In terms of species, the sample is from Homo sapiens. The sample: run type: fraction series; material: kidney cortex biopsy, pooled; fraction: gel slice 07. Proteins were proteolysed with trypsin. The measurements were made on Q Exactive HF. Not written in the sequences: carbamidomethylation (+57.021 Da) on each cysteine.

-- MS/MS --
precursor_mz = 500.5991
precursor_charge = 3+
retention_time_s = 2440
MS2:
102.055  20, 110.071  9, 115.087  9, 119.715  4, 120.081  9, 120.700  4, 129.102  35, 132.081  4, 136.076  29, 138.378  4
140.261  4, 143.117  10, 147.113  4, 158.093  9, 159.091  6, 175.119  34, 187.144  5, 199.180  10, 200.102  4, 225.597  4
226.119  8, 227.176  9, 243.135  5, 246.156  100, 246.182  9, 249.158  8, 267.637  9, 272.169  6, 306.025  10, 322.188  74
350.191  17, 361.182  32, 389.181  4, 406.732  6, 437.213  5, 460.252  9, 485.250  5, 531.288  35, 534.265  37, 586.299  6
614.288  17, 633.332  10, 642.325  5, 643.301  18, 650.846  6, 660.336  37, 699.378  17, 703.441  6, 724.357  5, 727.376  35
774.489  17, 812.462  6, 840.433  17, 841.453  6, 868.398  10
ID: AQERELLEAVDAR (0.99)
Formula: C62H106N20O23
Calculated monoisotopic mass: 1498.7740 Da
Precursor mass error: +1.0 ppm
Explained intensity: 49%
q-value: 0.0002
Protein match: Protein PML (PML, P29590)
Protein's organism: Homo sapiens
Observed mass: 1498.775 Da
Order taken from the database: A1-Q2, E3-R4
Labelled peaks:
* 175.119 = y1
* 246.156 = y2
* 361.182 = y3
* 460.252 = y4
* 531.288 = y5
* 660.336 = y6
* 650.846 = y11++
* 200.102 = b2
* 485.250 = b4
* 614.288 = b5
* 727.376 = b6
* 158.093 = y1-NH3
* 642.325 = y6-H2O
* 643.301 = y6-NH3
* 699.378 = a6
* 199.180 = int. LL-CO
* 227.176 = int. LL
* 243.135 = int. EL
* 102.055 = imm E